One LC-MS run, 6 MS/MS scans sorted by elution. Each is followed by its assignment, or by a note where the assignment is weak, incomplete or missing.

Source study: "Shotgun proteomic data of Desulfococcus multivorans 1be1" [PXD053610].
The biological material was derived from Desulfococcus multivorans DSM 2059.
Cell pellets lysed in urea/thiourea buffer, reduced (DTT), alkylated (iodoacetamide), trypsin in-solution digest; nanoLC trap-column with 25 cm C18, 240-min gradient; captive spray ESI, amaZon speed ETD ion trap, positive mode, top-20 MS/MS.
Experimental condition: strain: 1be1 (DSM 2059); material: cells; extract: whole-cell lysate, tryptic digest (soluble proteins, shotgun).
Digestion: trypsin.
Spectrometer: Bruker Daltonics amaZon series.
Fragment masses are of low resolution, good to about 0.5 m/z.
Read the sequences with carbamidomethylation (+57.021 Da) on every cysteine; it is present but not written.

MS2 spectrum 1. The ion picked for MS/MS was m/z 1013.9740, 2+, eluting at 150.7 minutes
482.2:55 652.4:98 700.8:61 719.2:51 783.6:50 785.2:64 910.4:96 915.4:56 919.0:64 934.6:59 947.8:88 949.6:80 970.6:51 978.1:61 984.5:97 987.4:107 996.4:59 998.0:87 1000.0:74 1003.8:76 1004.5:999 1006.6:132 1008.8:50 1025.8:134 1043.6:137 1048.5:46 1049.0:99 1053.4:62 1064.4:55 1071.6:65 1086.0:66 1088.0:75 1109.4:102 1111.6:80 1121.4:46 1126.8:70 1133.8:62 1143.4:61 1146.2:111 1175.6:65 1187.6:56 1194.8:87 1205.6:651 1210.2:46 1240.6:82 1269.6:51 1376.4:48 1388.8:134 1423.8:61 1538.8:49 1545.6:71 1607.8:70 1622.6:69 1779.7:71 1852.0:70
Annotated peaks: 482.2 -> y4; 783.6 -> y7; 1111.6 -> y10; 1240.6 -> y11; 1607.8 -> y14; 1545.6 -> b15; 1779.7 -> b17; 987.4 -> a10; 1004.5 -> parent-18(2+)
Call: GSGAFGYFEVTQDVSAYTK - 55%
Precursor neutral mass: 2025.933 Da

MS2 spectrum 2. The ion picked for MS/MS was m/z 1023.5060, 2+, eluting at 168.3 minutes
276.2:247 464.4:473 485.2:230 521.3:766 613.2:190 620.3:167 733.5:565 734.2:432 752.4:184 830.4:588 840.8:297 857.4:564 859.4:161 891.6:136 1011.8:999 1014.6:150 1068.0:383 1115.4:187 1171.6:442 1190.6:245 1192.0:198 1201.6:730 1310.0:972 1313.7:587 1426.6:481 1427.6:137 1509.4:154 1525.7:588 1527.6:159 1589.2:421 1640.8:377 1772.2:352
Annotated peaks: 276.2 -> y2; 464.4 -> y4; 521.3 -> y5; 620.3 -> y6; 733.5 -> y7; 857.4 -> b9; 1313.7 -> b13; 1426.6 -> b14; 1525.7 -> b15; 1014.6 -> parent-18(2+); 1427.6 -> b14 13C
Call: DAGLSNADIDEVILVGGMTR - 90%
PTMs: none | Intensity explained: 38% | Protein: Chaperone protein DnaK (dnaK, S7VBF7) | Residues: 321-340 | Species: Desulfococcus multivorans | Precursor neutral mass: 2044.997 Da | Order not fixed by the main ion series: D1-I9, D10-I13, G17-M18, T19-R20

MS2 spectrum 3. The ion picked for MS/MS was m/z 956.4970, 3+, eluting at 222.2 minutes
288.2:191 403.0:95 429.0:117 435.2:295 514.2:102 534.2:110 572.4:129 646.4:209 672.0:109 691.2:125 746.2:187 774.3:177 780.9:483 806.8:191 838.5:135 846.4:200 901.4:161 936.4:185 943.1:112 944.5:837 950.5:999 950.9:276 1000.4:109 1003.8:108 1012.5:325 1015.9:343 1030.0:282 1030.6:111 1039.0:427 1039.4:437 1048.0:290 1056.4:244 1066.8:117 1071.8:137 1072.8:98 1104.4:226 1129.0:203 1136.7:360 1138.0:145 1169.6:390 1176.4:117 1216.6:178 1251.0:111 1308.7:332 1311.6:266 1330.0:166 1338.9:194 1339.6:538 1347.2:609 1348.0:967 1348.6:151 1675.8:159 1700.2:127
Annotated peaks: 288.2 -> y2; 403.0 -> y3; 646.4 -> y5; 774.3 -> y6; 1176.4 -> y10; 901.4 -> y16(2+); 1015.9 -> y18(2+); 1071.8 -> y19(2+); 838.5 -> b9; 1066.8 -> b11; 1308.7 -> b13; 846.4 -> b17(2+); 1012.5 -> b20(2+); 1347.2 -> b26(2+); 514.2 -> y4-18; 950.5 -> parent-18(3+)
Call: ALNALNGALLDELAQALDDTAQNEDIR - 90%
PTMs: none | Intensity explained: 31% | Protein: Enoyl-CoA hydratase/isomerase (dsmv_0918, S7U6C0) | Residues: 24-50 | Species: Desulfococcus multivorans | Precursor neutral mass: 2866.469 Da | Order not fixed by the main ion series: A1-A8, L10-D11, E12-L13, A14-L17, D18-T20, N23-E24

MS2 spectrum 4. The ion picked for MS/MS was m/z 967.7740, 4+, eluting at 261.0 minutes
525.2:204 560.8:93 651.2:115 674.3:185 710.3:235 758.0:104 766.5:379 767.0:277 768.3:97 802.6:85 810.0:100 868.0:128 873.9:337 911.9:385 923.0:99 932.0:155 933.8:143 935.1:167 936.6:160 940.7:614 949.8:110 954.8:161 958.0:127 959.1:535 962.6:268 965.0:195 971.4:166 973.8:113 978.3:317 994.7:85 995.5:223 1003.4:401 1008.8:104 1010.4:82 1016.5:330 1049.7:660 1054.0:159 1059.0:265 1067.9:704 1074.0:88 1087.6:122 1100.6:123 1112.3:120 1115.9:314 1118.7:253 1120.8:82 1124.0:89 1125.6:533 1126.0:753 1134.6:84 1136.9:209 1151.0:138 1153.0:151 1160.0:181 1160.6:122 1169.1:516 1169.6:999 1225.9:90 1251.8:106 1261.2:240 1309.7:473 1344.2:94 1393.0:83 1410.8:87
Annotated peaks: 1003.4 -> y18(2+); 1067.9 -> y19(2+); 1126.0 -> y20(2+); 1169.1 -> y21(2+); 1225.9 -> y22(2+); 1261.2 -> y23(2+); 1309.7 -> y24(2+); 911.9 -> y25(3+); 940.7 -> y26(3+); 978.3 -> y27(3+); 710.3 -> b7; 936.6 -> b9; 1049.7 -> b10; 1136.9 -> b11; 932.0 -> b18(2+); 1118.7 -> b11-18; 1054.0 -> b20(2+) or y29(3+)
Call: LPTILTALLISNPAISDEEDNLVVEVAQHLGDNVVR - 90%
PTMs: none | Intensity explained: 42% | Protein: ATP synthase subunit beta (atpD, S7TQ28) | Residues: 25-60 | Species: Desulfococcus multivorans | Precursor neutral mass: 3867.067 Da | Order not fixed by the main ion series: L1-A7, E19-R36

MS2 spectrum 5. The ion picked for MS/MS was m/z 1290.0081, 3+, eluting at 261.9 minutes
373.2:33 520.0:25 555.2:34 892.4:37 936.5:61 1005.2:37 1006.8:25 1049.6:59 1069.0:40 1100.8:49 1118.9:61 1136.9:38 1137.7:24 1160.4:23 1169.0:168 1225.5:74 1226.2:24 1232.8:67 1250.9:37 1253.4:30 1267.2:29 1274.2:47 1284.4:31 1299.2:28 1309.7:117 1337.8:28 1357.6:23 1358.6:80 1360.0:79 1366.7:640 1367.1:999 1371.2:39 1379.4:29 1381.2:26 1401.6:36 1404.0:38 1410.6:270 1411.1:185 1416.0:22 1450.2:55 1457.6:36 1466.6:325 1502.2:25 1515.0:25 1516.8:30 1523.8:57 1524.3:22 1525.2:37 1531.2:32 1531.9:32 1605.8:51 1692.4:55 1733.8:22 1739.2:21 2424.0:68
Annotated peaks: 373.2 -> y3; 1169.0 -> y21(2+); 1225.5 -> y22(2+); 1309.7 -> y24(2+); 1367.1 -> y25(2+); 1410.6 -> y26(2+); 1466.6 -> y27(2+); 936.5 -> b9; 1049.6 -> b10; 1136.9 -> b11; 1250.9 -> b12; 1531.9 -> b15; 1733.8 -> b17; 892.4 -> y8-17; 1516.8 -> y14-18; 1357.6 -> y25-18(2+); 1358.6 -> y25-17(2+); 1232.8 -> b12-18; 1137.7 -> b11 13C
Call: LPTILTALLISNPAISDEEDNLVVEVAQHLGDNVVR - 90%
PTMs: none | Intensity explained: 54% | Protein: ATP synthase subunit beta (atpD, S7TQ28) | Residues: 25-60 | Species: Desulfococcus multivorans | Precursor neutral mass: 3867.002 Da | Order not fixed by the main ion series: L1-L9, P13-A14, S16-D17, E18-N33, V34-R36

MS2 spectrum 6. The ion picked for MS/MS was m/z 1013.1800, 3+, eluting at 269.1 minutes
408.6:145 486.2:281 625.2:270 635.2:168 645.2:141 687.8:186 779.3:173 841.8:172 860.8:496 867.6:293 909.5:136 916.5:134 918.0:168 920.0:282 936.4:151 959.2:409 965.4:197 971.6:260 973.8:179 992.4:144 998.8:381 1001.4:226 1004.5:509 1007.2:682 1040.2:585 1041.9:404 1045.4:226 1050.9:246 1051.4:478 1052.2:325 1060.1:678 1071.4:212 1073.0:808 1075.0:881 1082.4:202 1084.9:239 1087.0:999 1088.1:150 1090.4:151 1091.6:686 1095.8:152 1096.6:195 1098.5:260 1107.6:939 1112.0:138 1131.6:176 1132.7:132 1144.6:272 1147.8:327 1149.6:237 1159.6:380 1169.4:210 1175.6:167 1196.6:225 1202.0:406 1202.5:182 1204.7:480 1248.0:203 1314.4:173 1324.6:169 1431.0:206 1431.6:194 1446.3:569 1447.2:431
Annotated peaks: 635.2 -> y5; 1107.6 -> y10; 860.8 -> y16(2+); 1075.0 -> y20(2+); 1131.6 -> y21(2+); 1091.6 -> b10; 1204.7 -> b11; 909.5 -> b17(2+); 1060.1 -> b20(2+); 1095.8 -> b21(2+); 1202.0 -> b23(2+); 1324.6 -> b25(2+); 1446.3 -> b27(2+); 1007.2 -> parent-18(3+)
Call: DIVDYAVLAMINAEELGITSANVDEMLK - 90%
PTMs: none | Intensity explained: 33% | Protein: ABC-type transporter, periplasmic subunit family 3 (dsmv_3529, S7ULR5) | Residues: 241-268 | Species: Desulfococcus multivorans | Precursor neutral mass: 3036.518 Da | Order not fixed by the main ion series: D1-V7, A9-M10, A13-G17, T19-S20, N22-V23, D24-E25, M26-L27